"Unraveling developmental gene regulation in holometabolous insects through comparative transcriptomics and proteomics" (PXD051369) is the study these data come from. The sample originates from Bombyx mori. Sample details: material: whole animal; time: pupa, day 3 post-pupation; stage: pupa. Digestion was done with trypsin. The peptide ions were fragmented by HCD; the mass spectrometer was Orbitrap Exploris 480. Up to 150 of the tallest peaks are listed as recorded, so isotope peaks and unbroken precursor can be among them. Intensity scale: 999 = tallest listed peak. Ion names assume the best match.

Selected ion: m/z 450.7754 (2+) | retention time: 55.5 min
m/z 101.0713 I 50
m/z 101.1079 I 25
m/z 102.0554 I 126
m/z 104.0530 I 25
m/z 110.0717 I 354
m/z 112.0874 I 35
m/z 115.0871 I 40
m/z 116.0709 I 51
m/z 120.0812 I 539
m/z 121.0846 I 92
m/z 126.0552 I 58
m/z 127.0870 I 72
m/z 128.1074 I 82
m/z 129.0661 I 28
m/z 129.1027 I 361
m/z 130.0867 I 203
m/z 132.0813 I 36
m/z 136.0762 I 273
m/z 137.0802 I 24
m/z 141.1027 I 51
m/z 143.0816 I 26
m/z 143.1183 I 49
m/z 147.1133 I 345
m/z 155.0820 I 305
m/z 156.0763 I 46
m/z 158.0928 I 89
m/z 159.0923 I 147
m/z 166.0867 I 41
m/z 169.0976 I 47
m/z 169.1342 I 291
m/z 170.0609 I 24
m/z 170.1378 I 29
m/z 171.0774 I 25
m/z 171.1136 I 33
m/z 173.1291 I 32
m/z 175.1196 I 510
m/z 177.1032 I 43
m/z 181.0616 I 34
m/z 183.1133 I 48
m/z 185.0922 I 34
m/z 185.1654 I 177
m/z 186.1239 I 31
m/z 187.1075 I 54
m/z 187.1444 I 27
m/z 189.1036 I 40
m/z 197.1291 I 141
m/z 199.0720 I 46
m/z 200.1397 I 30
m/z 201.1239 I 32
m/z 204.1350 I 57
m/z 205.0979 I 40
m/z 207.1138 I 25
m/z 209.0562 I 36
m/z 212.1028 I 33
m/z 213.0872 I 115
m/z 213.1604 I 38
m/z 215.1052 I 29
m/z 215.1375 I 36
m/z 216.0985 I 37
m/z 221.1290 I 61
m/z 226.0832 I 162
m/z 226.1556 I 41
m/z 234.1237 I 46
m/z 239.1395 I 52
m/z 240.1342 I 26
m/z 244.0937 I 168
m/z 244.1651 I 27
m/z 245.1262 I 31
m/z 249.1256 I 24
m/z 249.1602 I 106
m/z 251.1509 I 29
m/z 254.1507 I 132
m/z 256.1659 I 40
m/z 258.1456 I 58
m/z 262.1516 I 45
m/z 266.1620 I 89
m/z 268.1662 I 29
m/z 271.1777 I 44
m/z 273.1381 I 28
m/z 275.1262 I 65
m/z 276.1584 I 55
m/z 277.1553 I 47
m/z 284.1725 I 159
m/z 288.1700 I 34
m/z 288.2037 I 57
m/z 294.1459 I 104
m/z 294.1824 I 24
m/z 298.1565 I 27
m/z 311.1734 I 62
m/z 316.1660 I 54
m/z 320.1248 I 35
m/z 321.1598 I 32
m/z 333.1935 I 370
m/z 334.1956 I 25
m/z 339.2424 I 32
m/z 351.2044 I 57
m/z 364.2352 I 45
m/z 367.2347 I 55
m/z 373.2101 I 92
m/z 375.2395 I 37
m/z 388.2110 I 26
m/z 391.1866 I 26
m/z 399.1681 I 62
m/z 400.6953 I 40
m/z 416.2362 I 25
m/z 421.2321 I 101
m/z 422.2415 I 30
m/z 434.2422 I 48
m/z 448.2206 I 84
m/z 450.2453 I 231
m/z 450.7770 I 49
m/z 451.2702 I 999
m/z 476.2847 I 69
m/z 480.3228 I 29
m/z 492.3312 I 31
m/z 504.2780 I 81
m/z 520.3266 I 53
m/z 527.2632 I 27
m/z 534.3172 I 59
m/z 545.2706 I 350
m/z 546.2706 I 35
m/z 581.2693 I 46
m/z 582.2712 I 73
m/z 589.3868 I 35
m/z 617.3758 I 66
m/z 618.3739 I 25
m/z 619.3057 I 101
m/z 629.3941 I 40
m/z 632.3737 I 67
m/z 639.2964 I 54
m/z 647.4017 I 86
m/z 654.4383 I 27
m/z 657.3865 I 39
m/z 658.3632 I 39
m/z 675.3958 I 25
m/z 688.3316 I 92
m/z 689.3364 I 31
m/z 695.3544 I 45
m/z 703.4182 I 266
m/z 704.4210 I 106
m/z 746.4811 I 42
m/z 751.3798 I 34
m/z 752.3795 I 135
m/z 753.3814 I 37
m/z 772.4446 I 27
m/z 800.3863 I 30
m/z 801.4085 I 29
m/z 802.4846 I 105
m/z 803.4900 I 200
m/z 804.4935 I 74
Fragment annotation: 147.1133 is y1 +K, 284.1725 is y2 +H, 421.2321 is y3 +H, 534.3172 is y4 +L, 647.4017 is y5 +L, 803.4900 is y7 +GV, 155.0820 is b2 +PG, 254.1507 is b3 +V, 367.2347 is b4 +L, 480.3228 is b5 +L, 617.3758 is b6 +H, 129.1027 is y1-H2O, 130.0867 is y1-NH3, 266.1620 is y2-H2O, 127.0870 is a2, 226.1556 is a3, 339.2424 is a4, 589.3868 is a6, 450.7770 is p^2, 364.2352 is int. LLH, 388.2110 is int. LHH, 101.1079 is immonium K, 110.0717 is immonium H, 618.3739 is b6 iso1, 804.4935 is y7 iso1
Plausible peptides:
1) PGVLLHHK, probability 0.99
Modifications: none | Molecular formula: C42H69N13O9 | Precursor error: +2.4 ppm | Bond coverage: 7 of 7 | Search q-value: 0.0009 | Taxon: Bombyx mori | Observed mass: 899.536 Da